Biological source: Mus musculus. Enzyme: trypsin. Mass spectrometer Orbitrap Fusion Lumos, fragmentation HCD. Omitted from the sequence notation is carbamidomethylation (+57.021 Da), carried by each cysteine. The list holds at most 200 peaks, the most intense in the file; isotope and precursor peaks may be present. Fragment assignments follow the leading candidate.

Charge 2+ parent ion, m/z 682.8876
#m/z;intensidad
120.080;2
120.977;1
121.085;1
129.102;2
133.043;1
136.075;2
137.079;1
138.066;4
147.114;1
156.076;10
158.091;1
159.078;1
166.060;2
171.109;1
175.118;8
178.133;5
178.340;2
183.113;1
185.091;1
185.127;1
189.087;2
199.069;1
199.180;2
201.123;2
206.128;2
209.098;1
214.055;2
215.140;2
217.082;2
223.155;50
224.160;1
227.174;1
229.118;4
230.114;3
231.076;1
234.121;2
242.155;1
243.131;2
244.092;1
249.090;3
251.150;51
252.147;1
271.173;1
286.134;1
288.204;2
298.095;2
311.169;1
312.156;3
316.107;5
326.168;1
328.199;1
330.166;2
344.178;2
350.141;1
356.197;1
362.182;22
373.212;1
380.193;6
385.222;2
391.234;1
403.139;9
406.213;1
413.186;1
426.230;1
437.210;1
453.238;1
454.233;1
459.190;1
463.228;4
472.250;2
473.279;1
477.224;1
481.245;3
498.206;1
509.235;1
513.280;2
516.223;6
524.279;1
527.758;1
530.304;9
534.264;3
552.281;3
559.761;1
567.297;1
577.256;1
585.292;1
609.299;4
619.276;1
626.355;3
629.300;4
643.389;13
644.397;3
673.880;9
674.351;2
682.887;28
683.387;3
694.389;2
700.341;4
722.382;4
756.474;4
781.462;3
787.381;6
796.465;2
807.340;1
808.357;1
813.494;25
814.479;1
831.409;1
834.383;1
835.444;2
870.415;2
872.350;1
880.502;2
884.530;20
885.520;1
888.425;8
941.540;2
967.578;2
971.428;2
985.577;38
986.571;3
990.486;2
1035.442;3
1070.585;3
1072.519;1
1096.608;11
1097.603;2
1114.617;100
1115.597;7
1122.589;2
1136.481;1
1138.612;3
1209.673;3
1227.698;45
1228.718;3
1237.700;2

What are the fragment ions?
- 175.118: y1 +R
- 288.204: y2 +I
- 473.279: y4 +AN
- 530.304: y5 +G
- 643.389: y6 +L
- 756.474: y7 +I
- 813.494: y8 +G
- 884.530: y9 +A
- 985.577: y10 +T
- 1114.617: y11 +E
- 1227.698: y12 +L
- 251.150: b2 +HL
- 380.193: b3 +E
- 481.245: b4 +T
- 552.281: b5 +A
- 609.299: b6 +G
- 722.382: b7 +I
- 158.091: y1-NH3
- 271.173: y2-NH3
- 385.222: y3-NH3
- 513.280: y5-NH3
- 626.355: y6-NH3
- 796.465: y8-NH3
- 967.578: y10-H2O
- 1096.608: y11-H2O
- 362.182: b3-H2O
- 463.228: b4-H2O
- 534.264: b5-H2O
- 223.155: a2
- 524.279: a5
- 694.389: a7
- 673.880: p-H2O²⁺
- 682.887: p²⁺
- 199.180: internal IL-CO
- 227.174: internal IL
- 230.114: internal TAG
- 224.160: a2 M+1
- 644.397: y6 M+1
- 683.387: p²⁺ M+1
- 1097.603: y11-H2O M+1

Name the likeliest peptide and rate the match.
HLETAGILGANIR - 99%